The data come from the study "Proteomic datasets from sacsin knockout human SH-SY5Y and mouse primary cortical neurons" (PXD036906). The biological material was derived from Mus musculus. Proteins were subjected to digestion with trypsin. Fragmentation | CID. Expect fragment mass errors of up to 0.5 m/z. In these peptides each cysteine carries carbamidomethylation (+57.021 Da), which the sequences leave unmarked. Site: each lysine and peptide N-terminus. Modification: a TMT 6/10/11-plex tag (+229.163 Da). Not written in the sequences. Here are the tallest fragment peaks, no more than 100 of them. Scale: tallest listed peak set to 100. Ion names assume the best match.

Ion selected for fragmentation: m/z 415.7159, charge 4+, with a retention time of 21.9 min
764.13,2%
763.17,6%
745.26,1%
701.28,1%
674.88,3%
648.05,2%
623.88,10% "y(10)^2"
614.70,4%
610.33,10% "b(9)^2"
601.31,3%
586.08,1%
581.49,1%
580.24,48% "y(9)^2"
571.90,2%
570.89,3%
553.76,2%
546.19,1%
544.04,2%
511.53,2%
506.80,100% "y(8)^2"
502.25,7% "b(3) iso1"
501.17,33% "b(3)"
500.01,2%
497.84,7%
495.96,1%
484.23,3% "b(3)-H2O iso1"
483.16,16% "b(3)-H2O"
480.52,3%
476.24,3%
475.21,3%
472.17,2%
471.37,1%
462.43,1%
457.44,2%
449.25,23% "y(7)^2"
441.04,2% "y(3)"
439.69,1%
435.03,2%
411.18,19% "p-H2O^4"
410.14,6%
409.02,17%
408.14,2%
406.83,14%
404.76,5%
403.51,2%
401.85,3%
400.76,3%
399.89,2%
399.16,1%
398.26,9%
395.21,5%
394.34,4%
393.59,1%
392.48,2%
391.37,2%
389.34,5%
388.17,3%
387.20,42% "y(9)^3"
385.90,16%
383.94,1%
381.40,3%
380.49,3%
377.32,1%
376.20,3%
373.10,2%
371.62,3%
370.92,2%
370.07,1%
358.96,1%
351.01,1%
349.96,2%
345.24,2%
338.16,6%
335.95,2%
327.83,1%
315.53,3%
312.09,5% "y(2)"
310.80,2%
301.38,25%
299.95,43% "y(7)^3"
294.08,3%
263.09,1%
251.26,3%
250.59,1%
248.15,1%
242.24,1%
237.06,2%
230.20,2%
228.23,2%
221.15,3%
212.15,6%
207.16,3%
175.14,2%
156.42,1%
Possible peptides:
1) ALSFDNRGEEHR 99%
Modifications: only the fixed ones; Calculated monoisotopic mass: 1658.8328 Da; Precursor mass error: +1.0 ppm; Backbone bonds with an ion: 6 of 11; Precursor neutral mass: 1658.834 Da; Stretches of unproven order: A1-L2, N6-E9, H11-R12